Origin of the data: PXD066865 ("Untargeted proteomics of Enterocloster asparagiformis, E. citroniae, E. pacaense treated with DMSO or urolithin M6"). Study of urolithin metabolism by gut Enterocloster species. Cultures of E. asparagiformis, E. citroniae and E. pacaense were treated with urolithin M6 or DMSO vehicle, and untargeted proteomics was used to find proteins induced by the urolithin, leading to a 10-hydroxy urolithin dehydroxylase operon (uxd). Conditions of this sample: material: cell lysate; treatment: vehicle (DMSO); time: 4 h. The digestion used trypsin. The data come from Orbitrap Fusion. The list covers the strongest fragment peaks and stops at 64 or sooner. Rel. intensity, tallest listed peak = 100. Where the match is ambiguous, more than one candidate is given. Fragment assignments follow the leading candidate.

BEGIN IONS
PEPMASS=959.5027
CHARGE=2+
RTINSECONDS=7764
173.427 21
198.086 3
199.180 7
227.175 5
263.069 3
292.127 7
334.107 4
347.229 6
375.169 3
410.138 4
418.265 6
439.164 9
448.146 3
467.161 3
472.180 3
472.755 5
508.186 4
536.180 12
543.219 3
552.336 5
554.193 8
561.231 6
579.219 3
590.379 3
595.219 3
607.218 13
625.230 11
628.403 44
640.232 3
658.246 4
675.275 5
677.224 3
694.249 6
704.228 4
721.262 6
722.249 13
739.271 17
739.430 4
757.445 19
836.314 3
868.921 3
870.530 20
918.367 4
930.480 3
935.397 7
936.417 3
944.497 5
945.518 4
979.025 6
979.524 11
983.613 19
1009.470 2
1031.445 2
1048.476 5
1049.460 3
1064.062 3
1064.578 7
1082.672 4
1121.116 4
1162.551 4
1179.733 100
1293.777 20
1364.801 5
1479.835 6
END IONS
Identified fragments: 347.229: y(3); 418.265: y(4); 628.403: y(6); 757.445: y(7); 870.530: y(8); 983.613: y(9); 1082.672: y(10); 1179.733: y(11); 1293.777: y(12); 1364.801: y(13); 1479.835: y(14); 292.127: b(3); 439.164: b(4); 554.193: b(5); 625.230: b(6); 739.271: b(7); 836.314: b(8); 935.397: b(9); 1048.476: b(10); 739.430: y(7)-H2O; 375.169: b(4)-CH4SO; 536.180: b(5)-H2O; 561.231: b(6)-CH4SO; 607.218: b(6)-H2O; 675.275: b(7)-CH4SO; 721.262: b(7)-H2O; 722.249: b(7)-NH3; 918.367: b(9)-NH3; 1031.445: b(10)-NH3; 199.180: LL-CO internal; 227.175: LL internal; 263.069: M[Oxidation]D internal; 334.107: M[Oxidation]DA internal; 410.138: FM[Oxidation]D internal; 448.146: M[Oxidation]DAN internal; 467.161: GFM[Oxidation]D internal; 552.336: PVLLE internal
First choice: SGFM[Oxidation]DANPVLLEPIASLK
Certainty: secure, 99%
PTMs: oxidation on M4; Calculated mass: 1916.9918 Da; Precursor error: -0.5 ppm; Intensity explained: 77%; Bonds covered: 12 of 17; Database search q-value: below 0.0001; Source protein: Putative translation elongation factor G (CLOSTASPAR_05682, C0D8T3); Location: 591-608; Residues the ladder does not order: S1-F3, P13-I14, S16-K18